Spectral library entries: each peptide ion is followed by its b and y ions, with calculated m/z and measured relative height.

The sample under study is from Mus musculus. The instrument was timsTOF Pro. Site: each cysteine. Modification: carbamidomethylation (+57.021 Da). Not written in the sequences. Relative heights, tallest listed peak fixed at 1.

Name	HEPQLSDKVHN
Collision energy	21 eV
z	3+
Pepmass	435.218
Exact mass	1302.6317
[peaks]
350.17/1.000 "y6(2+)"
364.16/0.925 "b3"
369.19/0.609 "y3"
470.75/0.466 "y8(2+)"
492.22/0.398 "b4"
497.28/0.368 "y4"
517.77/0.526 "b9(2+)"
519.27/0.586 "y9(2+)"
583.79/0.631 "y10(2+)"
586.30/0.211 "b10(2+)"
605.30/0.361 "b5"
612.31/0.729 "y5"
692.34/0.323 "b6"
699.34/0.173 "y6"
807.36/0.323 "b7"
812.43/0.722 "y7"
//

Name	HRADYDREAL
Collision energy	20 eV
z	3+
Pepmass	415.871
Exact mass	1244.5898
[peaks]
480.23/0.500 "b4"
488.28/0.535 "y4"
522.24/1.000 "b8(2+)"
557.75/0.977 "b9(2+)"
603.31/0.744 "y5"
758.32/0.593 "b6"
766.37/0.128 "y6"
//

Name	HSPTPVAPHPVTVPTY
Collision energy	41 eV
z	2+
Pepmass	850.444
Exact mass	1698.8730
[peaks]
380.18/1.000 "y3"
423.20/0.614 "b4"
479.25/0.293 "y4"
520.25/0.464 "b5"
619.32/0.186 "b6"
690.36/0.314 "b7"
776.42/0.636 "y7"
787.41/0.493 "b8"
924.47/0.264 "b9"
1010.53/0.264 "y9"
1081.57/0.143 "y10"
//

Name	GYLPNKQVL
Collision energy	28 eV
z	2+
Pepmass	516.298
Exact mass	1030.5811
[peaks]
334.18/0.201 "b3"
487.32/0.437 "y4"
601.37/0.052 "y5"
673.37/0.322 "b6"
698.42/1.000 "y6"
801.43/0.287 "b7"
811.50/0.443 "y7"
900.49/0.333 "b8"
//

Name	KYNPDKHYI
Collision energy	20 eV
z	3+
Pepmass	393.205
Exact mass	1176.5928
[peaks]
295.17/0.604 "y2"
309.65/0.362 "b5(2+)"
386.70/0.711 "y6(2+)"
406.21/0.550 "b3"
432.22/1.000 "y3"
442.22/0.886 "b7(2+)"
443.72/0.711 "y7(2+)"
503.26/0.597 "b4"
523.76/0.631 "b8(2+)"
525.26/0.725 "y8(2+)"
560.32/0.470 "y4"
618.29/0.584 "b5"
675.35/0.349 "y5"
746.38/0.530 "b6"
772.40/0.846 "y6"
883.44/0.463 "b7"
886.44/0.329 "y7"
//

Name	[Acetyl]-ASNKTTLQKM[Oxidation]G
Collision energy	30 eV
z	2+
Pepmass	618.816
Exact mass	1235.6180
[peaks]
315.13/0.533 "b3"
351.17/0.733 "y3"
443.22/0.467 "b4"
479.23/0.411 "y4"
544.27/0.367 "b5"
592.31/0.722 "y5"
645.32/0.689 "b6"
693.36/1.000 "y6"
758.40/0.656 "b7"
794.41/0.355 "y7"
886.46/0.500 "b8"
922.50/0.200 "y8"
1014.56/0.244 "b9"
1036.55/0.422 "y9"
//

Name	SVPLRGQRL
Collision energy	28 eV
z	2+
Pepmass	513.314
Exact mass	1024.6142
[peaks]
416.26/0.264 "y3"
473.28/1.000 "y4"
553.35/0.668 "b5"
610.37/0.287 "b6"
629.38/0.253 "y5"
738.43/0.365 "b7"
742.47/0.225 "y6"
839.52/0.921 "y7"
//

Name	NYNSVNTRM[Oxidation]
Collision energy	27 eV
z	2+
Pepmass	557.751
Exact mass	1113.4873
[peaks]
322.15/0.390 "y2"
392.16/0.372 "b3"
423.20/0.402 "y3"
479.19/0.348 "b4"
537.24/0.677 "y4"
636.31/0.281 "y5"
723.35/0.408 "y6"
793.35/0.390 "b7"
837.39/1.000 "y7"
949.45/0.122 "b8"
//